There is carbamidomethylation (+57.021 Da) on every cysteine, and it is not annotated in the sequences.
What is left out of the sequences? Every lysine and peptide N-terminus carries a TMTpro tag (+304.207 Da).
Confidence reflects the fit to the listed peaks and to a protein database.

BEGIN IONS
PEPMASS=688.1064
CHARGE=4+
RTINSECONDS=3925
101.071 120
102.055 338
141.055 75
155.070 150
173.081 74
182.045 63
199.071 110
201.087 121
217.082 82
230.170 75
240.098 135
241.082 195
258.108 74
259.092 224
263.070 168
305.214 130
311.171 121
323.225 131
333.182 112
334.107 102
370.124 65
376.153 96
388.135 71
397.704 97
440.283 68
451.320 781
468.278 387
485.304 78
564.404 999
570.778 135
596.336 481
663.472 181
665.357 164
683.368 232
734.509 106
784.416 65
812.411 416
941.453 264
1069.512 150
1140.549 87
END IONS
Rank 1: YQSEEQAEEELLDM(ox)AVLK
Certainty: secure
Runners-up: -
Mods: oxidation on M14 | Molecular formula: C107[13C]14H195N23[15N]4O42S | Calculated mass: 2748.4025 Da | Error: -2.2 ppm | Bond coverage: 11 of 17 | Protein match: DNA replication licensing factor MCM4 (MCM4, P33991) | Species: Homo sapiens | Neutral mass: 2748.396 Da | Specificity: one end was not made by the enzyme | Residues whose order the peaks leave open: E8-M14
Assigned peaks: 101.07 (imm. Q) | 102.06 (imm. E) | 199.07 (internal-SE-H2O) | 201.09 (internal-AE) | 217.08 (internal-SE) | 240.10 (internal-EQ-H2O) | 241.08 (internal-EE-H2O) | 258.11 (internal-EQ) | 259.09 (internal-EE) | 263.07 (internal-DM(ox)) | 305.21 (intact tag) | 334.11 (internal-DM(ox)A) | 370.12 (internal-EEE-H2O) | 376.15 (internal-LDM(ox)) | 388.14 (internal-EEE) | 440.28 (a1) | 451.32 (y1) | 468.28 (b1) | 564.40 (y2) | 596.34 (b2) | 663.47 (y3) | 665.36 (b3-H2O) | 683.37 (b3) | 734.51 (y4) | 784.42 (a4) | 812.41 (b4) | 941.45 (b5) | 1069.51 (b6) | 1140.55 (b7)

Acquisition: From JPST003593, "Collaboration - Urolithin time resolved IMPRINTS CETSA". The material is from Homo sapiens. Conditions of this sample: strain: HEK293; material: cells; fraction: 2. The digest was prepared with trypsin. Note that the data were acquired on Q Exactive with HCD fragmentation.